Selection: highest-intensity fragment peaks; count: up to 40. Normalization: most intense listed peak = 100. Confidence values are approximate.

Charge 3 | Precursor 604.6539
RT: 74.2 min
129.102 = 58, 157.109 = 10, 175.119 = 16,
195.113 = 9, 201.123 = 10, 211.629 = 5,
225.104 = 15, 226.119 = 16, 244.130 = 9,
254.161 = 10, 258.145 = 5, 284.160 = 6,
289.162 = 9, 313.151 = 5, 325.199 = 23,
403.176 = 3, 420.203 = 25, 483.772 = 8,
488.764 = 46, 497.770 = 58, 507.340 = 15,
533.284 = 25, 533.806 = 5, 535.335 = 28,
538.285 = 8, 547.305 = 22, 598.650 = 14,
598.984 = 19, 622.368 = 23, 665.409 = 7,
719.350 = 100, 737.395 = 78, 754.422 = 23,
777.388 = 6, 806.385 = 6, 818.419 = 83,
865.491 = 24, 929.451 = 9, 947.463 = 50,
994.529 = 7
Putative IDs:
1. RPAPISDKEVDAIMNR (confidence 99%)
Formula: C76H130N24O25S; Calculated monoisotopic mass: 1810.9360 Da; Error: +2.2 ppm; Matched intensity: 82%; Backbone bonds with an ion: 13 of 15; Neutral mass: 1810.940 Da
Annotation: y1-H2O (157.109), y1 (175.119), int(IS) (201.123), b4++ (211.629), int(DK) (244.130), b2 (254.161), int(KE) (258.145), y2 (289.162), b3 (325.199), y3-NH3 (403.176), y3 (420.203), b9-H2O++ (488.764), b9++ (497.770), a5 (507.340), y4 (533.284), b5 (535.335), y9++ (538.285), b10++ (547.305), p-H2O+++ (598.650), p-NH3+++ (598.984), b6 (622.368), y6 (719.350), b7 (737.395), y7 (818.419), b8 (865.491), y8-H2O (929.451), y8 (947.463), b9 (994.529)

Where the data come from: Proteins were digested with trypsin. Acquisition details: instrument Q Exactive HF, fragmentation HCD.